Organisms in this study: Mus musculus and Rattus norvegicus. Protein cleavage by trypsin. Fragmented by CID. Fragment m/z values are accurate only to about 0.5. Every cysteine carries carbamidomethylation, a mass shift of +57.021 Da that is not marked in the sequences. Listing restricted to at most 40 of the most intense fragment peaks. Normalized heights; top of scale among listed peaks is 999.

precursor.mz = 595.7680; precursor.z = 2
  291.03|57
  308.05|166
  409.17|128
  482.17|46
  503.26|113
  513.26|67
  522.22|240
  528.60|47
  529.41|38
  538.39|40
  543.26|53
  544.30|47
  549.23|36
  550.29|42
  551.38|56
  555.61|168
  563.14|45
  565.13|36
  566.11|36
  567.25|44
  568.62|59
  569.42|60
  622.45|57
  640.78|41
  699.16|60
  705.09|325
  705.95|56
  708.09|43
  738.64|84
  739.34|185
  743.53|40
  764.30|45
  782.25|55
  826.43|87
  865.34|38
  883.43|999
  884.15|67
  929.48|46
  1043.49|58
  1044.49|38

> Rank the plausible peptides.
FCGSCGIYVK - almost certain

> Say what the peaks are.
- b2+, 308.05
- y3+, 409.17
- y4+ or y9++, 522.22
- y6+, 739.34
- b7-H2O+, 764.30
- b7+, 782.25
- y7+, 826.43
- y8-H2O+, 865.34
- y8+, 883.43
- y9+, 1043.49